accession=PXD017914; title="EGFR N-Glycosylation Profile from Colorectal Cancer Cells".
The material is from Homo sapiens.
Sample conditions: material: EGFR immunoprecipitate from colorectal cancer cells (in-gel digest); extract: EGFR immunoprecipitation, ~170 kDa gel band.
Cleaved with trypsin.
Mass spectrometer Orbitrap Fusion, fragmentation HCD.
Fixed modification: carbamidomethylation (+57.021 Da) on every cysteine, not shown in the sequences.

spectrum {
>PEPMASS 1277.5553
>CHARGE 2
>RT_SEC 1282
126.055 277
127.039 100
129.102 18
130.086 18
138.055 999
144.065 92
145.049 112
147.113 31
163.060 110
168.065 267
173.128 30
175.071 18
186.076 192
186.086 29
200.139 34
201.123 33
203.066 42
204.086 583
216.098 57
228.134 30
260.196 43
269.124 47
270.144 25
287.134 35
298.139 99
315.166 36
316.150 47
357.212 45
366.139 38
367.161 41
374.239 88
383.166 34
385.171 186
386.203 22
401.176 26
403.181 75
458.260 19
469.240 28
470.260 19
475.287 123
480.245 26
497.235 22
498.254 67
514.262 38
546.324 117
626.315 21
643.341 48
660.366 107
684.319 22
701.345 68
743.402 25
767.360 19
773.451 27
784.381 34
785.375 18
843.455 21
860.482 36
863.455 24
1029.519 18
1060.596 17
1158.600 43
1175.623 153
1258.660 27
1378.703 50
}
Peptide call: DSLSIN[Glycan:HexNAc2Hex6]ATNIK (prob. 0.90)
Modified residues: an N-glycan of composition HexNAc2Hex6 on N6
Formula: C101H172N16O59
Error: +0.4 ppm
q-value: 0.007
Species: Homo sapiens
Observed mass: 2553.096 Da
Annotation:
ox HexNAc fragment 138.055
ox HexNAc 204.086
ox HexNAc-2H2O 168.065
ox HexNAc-H2O 186.076
b4-H2O 385.171
Y0 1175.623
y4 475.287
y5 546.324
y6 660.366
b3-H2O 298.139
ox HexNAc fragment 144.065
y3 374.239
b4 403.181
b7 701.345
b5-H2O 498.254
int TN 216.098
Y1 1378.703
y6-NH3 643.341
int NAT-H2O 269.124
b3 316.150
y3-NH3 357.212
y2 260.196
b2 203.066
ox HexHexNAc 366.139
y8 860.482
int SIN 315.166
int NAT 287.134
int IN-CO 200.139
b8-H2O 784.381
int SL 201.123
y1 147.113
int SL-CO 173.128
int IN 228.134
int NA 186.086
y7 773.451
int NATN 401.176
int SINA 386.203
b7-NH3 684.319
y8-NH3 843.455
y4-NH3 458.260
y1-NH3 130.086
a2 175.071
b10 1029.519
y1-H2O 129.102
y10 1060.596